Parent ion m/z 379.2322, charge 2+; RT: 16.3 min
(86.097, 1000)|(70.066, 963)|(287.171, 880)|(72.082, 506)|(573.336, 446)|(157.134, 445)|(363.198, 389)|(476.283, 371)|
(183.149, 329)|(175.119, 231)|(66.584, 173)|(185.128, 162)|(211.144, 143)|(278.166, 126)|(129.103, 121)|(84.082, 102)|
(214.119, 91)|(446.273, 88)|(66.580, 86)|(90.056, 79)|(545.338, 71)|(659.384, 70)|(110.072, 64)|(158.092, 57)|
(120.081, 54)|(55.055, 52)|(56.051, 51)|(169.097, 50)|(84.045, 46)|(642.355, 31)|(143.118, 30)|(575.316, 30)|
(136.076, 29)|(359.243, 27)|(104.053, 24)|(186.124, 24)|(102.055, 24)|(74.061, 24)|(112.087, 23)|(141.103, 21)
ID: LAPLTSR 95%
Mods: none
Formula: C33H60N10O10
Theoretical neutral mass: 756.4494 Da
Share of listed intensity explained: 75%
Taxon: Myxococcus xanthus
Precursor neutral mass: 756.450 Da
Residues the ladder does not order: L1-A2, T5-S6
What each peak is:
175.12,y1
363.20,y3
476.28,y4
573.34,y5
287.17,y5 2+
185.13,b2
158.09,y1-NH3
278.17,y5-H2O 2+
157.13,a2
141.10,int. AP-CO
169.10,int. AP
183.15,int. PL-CO
211.14,int. PL
70.07,immonium P
74.06,immonium T
86.10,immonium L/I
112.09,immonium R-NH3

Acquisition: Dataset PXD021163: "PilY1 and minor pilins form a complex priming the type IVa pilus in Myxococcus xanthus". The specimen is from Myxococcus xanthus DK 1622. Experimental condition: strain: DK1622 derivative. Protease for the digest: trypsin. Recorded on Q Exactive.